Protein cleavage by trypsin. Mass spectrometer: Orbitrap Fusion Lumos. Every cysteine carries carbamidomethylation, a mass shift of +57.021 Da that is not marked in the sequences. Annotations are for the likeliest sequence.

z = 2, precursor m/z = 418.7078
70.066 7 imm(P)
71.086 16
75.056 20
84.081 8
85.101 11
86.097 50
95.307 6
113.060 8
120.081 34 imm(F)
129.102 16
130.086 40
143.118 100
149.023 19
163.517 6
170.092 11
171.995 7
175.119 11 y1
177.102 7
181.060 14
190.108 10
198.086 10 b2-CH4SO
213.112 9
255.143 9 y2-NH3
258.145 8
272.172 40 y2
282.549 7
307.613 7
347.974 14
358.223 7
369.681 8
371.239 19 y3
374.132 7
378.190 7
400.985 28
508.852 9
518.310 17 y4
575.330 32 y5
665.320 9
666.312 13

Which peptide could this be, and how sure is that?
NM[Oxidation]GFVPR (almost certain)

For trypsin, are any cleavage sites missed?
Missed sites: 0.

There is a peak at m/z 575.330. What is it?
For m/z 575.330, the assignment is y5: the last 5 residues (GFVPR), charge 1+.